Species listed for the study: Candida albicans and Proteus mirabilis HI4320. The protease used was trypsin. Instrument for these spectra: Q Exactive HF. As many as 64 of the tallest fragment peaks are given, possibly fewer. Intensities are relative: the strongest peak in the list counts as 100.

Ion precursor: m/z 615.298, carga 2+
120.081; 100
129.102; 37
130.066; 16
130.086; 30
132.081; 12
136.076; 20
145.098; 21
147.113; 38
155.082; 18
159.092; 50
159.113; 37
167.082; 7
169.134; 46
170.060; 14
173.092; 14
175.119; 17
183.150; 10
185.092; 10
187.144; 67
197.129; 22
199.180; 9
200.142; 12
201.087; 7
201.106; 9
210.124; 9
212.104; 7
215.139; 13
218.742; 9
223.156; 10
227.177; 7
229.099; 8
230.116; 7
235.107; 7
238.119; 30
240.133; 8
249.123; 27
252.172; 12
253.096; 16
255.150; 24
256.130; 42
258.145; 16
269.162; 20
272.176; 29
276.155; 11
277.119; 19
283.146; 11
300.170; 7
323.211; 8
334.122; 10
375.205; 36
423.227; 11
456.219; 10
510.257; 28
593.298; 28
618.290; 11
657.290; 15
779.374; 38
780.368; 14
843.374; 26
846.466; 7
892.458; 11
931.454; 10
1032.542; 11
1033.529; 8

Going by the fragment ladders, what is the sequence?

Neutral mass 1228.581 Da (precursor m/z 615.298, 2+).

y ladder, read from the C-terminal end, beginning with water plus a proton (19.018):
y1 147.113: +128.095 = K
y2 276.155: +129.042 = E
y3 423.227: +147.072 = F
y4 510.257: +87.030 = S
y5 657.290: +147.033 = M(+15.99)
y6 843.374: +186.084 = W
Difference between MH+ and the last y ion: 386.21 = a gap, left open

Together the steps give [386.21 Da]WM[Oxidation]SFEK, with each open stretch written as its mass.

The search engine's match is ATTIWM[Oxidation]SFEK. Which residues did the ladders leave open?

Gap 386.21 -> ATTI (386.217)
Total: 1228.580 Da calculated, 1228.581 Da from the precursor.

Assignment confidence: 0.99
Annotation: 120.081 Imm-F | 129.102 y1-H2O | 130.086 y1-NH3 | 145.098 a2 | 147.113 y1 | 155.082 b2-H2O | 159.092 Imm-W | 173.092 b2 | 256.130 b3-H2O | 258.145 y2-H2O | 276.155 y2 | 423.227 y3 | 510.257 y4 | 593.298 y5-CH4SO | 657.290 y5 | 779.374 y6-CH4SO | 843.374 y6 | 892.458 y7-CH4SO